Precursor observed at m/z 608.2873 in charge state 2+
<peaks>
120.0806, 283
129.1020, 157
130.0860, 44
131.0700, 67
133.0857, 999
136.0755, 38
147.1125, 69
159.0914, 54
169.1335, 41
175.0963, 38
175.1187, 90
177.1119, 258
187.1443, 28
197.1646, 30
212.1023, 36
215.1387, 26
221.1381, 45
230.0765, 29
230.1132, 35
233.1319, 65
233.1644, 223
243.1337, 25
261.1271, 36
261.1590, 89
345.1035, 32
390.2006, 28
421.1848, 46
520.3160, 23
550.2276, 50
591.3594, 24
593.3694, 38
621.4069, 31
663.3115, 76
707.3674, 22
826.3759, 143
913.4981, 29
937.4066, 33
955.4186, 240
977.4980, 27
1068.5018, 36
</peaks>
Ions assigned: 175.1187 (y1), 421.1848 (y3), 550.2276 (y4), 663.3115 (y5), 826.3759 (y6), 955.4186 (y7), 1068.5018 (y8), 261.1590 (b2), 390.2006 (b3), 937.4066 (y7-H2O), 233.1644 (a2), 120.0806 (Imm-F), 136.0755 (Imm-Y)
Peptide: FLEYLEMDR, 99%
Modified residues: none
Intensity explained: 37%
Protein's organism: Marchantia polymorpha
Precursor neutral mass: 1214.560 Da

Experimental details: Species sampled: Marchantia polymorpha. Digestion was done with trypsin. The instrument in this experiment was Orbitrap Exploris 480; ions were fragmented by HCD.